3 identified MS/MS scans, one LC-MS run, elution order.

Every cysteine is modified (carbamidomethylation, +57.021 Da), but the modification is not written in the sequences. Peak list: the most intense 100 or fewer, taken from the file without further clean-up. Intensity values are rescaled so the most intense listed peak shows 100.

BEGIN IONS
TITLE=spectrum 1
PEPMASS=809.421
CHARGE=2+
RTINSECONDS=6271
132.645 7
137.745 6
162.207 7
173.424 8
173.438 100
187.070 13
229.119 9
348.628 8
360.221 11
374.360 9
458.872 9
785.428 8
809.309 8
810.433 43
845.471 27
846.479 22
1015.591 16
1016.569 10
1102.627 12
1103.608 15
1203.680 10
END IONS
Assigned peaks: 360.221 (y3 +NVK) | 845.471 (y8) | 1015.591 (y10 +GI) | 1102.627 (y11 +S) | 1203.680 (y12 +T) | 187.070 (b2 +GE) | 846.479 (y8 M+1)
Putative IDs: {"GEVETSGIGDSILNVK": 0.90}

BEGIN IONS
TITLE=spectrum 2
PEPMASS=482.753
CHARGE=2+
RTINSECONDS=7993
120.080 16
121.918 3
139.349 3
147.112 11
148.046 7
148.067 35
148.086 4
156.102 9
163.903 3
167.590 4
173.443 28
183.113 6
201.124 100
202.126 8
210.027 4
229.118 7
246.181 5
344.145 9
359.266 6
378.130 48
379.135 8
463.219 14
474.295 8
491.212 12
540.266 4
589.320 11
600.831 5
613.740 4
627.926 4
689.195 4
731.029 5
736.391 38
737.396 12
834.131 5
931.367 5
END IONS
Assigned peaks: 147.112 (y1 +K) | 246.181 (y2 +V) | 359.266 (y3 +L) | 474.295 (y4 +D) | 589.320 (y5 +D) | 736.391 (y6 +F) | 229.118 (b2 +DI) | 491.212 (b4 +FD) | 201.124 (a2) | 463.219 (a4) | 344.145 (DDL internal) | 378.130 (FDD internal) | 120.080 (imm. F) | 202.126 (a2 M+1) | 379.135 (FDD internal M+1) | 737.396 (y6 M+1)
Putative IDs: {"DIFDDLVK": 0.99}

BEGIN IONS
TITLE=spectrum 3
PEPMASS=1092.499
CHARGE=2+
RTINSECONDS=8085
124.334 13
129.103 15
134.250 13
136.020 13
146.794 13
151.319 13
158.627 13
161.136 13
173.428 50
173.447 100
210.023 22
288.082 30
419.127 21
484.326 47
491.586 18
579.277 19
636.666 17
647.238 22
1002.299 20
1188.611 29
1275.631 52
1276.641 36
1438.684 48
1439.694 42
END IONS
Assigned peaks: 484.326 (y4) | 1188.611 (y10) | 1275.631 (y11 +S) | 1438.684 (y12 +Y) | 288.082 (b3 +DDG) | 419.127 (b4 +M) | 647.238 (b6 +VE) | 1276.641 (y11 M+1) | 1439.694 (y12 M+1)
Putative IDs: {"DDGMVEVYSFENANEPVLR": 0.90}

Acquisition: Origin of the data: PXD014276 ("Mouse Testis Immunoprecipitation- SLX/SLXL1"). Sample organism: Mus musculus. Sample details: material: testis lysate; treatment: SLX/SLXL1 antibody immunoprecipitation. Proteolysis was carried out with trypsin. Peptide fragmentation: HCD.